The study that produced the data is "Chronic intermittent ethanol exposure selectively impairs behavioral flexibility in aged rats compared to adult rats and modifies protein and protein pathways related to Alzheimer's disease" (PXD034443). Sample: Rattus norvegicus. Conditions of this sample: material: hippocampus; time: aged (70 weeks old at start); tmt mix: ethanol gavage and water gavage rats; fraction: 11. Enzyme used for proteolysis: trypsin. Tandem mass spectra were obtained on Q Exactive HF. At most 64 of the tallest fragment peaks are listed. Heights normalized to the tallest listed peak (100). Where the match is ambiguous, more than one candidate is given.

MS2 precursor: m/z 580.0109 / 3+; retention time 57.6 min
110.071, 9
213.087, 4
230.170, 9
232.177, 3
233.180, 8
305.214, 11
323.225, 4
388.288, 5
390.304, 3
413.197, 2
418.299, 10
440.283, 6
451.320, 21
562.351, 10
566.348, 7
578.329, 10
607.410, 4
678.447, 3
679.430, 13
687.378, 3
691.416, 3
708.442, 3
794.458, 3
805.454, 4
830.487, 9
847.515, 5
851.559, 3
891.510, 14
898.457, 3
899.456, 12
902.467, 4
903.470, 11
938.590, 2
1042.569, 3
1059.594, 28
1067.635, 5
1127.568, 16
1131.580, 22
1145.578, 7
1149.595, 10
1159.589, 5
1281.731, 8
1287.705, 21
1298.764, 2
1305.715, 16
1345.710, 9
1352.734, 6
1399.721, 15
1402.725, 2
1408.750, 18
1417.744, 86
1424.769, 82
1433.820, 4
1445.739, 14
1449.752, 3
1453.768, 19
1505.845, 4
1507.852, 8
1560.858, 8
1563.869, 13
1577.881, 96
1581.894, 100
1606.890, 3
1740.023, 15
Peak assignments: 451.320 -> y1+, 566.348 -> y2+, 679.430 -> y3+, 794.458 -> y4+, 891.510 -> y5+, 418.299 -> b1+, 578.329 -> b2+, 691.416 -> b3+, 847.515 -> b4+, 1059.594 -> b6+, 1287.705 -> b8+, 830.487 -> b4-NH3+, 1042.569 -> b6-NH3+, 390.304 -> a1+, 305.214 -> intact tag
What it could be:
* (+304.21)-LC(+57.02)LRPDIDK(+304.21): high
Formula: C64[13C]14H134N16[15N]4O21S | Monoisotopic mass: 1737.0104 Da | Precursor error: +0.3 ppm | Share of listed intensity explained: 18% | Backbone bonds with an ion: 8 of 8 | Protein match: 1-phosphatidylinositol 4,5-bisphosphate phosphodiesterase (Plcb3, Q45QJ4) | Taxon: Rattus norvegicus